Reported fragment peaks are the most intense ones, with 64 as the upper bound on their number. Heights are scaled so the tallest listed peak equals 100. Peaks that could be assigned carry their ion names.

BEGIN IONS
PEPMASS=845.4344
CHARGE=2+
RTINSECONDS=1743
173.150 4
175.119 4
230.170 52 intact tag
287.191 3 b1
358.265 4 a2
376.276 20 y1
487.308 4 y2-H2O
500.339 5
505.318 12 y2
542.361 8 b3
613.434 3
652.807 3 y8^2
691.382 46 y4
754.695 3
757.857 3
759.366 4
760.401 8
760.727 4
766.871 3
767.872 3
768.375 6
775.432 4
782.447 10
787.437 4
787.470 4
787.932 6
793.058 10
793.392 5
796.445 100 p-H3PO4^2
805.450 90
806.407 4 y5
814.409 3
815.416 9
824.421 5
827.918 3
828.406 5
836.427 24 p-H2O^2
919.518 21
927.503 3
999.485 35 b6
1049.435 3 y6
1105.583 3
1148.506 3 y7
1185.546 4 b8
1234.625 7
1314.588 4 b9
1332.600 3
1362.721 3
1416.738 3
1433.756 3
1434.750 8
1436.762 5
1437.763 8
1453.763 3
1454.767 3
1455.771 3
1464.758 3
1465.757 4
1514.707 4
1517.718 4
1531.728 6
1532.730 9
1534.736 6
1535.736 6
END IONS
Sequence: (+229.16)-GVRVY(+79.97)DGEEK(+229.16)
ID confidence: 0.99
Mods: a TMT 6/10/11-plex tag on the N-terminus, phosphorylation on Y5 and a TMT 6/10/11-plex tag on K10 | Molecular formula: C65[13C]8H119N16[15N]2O25P | Precursor mass error: +0.1 ppm | Explained intensity: 50%

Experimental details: Organism(s): Mus musculus. Sample details: strain: C57BL/6J; material: quadriceps muscle; extract: TiO2 phosphopeptide enrichment (acetyl-lysine flow-through); sex: male; mixed groups: young, aged, aged + Corylin, pooled reference. Digestion protease: trypsin. The instrument in this experiment was Orbitrap Fusion Lumos.